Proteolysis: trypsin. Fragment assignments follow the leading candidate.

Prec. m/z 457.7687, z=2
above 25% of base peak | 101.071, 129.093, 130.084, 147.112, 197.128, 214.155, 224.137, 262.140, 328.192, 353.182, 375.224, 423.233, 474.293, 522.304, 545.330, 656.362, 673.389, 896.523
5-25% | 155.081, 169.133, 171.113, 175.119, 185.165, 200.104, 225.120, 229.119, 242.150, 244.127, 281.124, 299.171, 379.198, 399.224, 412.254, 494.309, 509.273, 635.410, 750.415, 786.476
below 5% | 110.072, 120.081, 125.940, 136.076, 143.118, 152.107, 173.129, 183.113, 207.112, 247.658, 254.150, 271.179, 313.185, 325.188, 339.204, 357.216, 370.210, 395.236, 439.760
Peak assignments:
147.112 → y1
262.140 → y2
375.224 → y3
474.293 → y4
545.330 → y5
673.389 → y6
786.476 → y7
242.150 → b2
370.210 → b3
130.084 → y1-NH3
244.127 → y2-H2O
357.216 → y3-H2O
656.362 → y6-NH3
328.192 → y6-H2O++
224.137 → b2-H2O
353.182 → b3-NH3
423.233 → b4-H2O
522.304 → b5-H2O
750.415 → b7-H2O
101.071 → a1
214.155 → a2
143.118 → int(AV-CO)
171.113 → int(AV)
200.104 → int(QA)
229.119 → int(LD)
299.171 → int(QAV)
313.185 → int(LQA)
399.224 → int(AVLD)
412.254 → int(LQAV)
Peptide call: QLQAVLDK
Match confidence: 99%
Other possibilities: none close
PTMs: none; Molecular formula: C40H71N11O13; Precursor error: -0.5 ppm; Neutral mass: 913.523 Da